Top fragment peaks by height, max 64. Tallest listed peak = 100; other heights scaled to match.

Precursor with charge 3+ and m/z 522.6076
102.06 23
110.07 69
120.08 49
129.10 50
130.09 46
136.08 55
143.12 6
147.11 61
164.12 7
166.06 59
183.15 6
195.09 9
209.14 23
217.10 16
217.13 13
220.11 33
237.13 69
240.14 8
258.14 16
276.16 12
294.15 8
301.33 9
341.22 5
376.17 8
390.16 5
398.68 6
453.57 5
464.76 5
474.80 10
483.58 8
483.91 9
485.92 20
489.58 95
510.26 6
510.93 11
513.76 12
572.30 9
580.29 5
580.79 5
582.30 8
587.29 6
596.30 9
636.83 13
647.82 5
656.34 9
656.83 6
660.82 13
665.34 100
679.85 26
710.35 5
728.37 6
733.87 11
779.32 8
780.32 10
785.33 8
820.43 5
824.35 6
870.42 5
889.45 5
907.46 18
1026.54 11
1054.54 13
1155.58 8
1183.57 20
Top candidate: VHGLYRTTGASFEK
Est. probability: 99%
Molecular formula: C70H108N20O21
Mass error: +0.8 ppm
Matched intensity: 63%
Backbone bonds with an ion: 9 of 13
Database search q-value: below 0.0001
From protein: Secretory carrier-associated membrane protein 1 (Scamp1, Q8K021)
Protein positions: 285-298
Organism: Mus musculus
Measured neutral mass: 1564.801 Da
Order not shown by the fragments: Y5-T8, G9-A10
What each peak is: y1 (147.11), y2 (276.16), y4 (510.26), y10++ (580.29), y11++ (636.83), y12++ (665.34), y13++ (733.87), y13+++ (489.58), b2 (237.13), b3 (294.15), b8++ (464.76), b11++ (572.30), b13++ (710.35), y1-H2O (129.10), y1-NH3 (130.09), y2-H2O (258.14), y12-H2O++ (656.34), y12-NH3++ (656.83), a2 (209.14), int HG (195.09), E immonium (102.06), H immonium (110.07), F immonium (120.08), Y immonium (136.08), y10++ iso1 (580.79)

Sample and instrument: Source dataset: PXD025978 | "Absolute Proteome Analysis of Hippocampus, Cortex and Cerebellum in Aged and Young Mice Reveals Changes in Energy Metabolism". Sample from Mus musculus. Experimental condition: strain: C57BL/10J; extract: SDS lysate, MED FASP LysC and trypsin digest. The proteins were cleaved with trypsin. Measured on Q Exactive HF (HCD).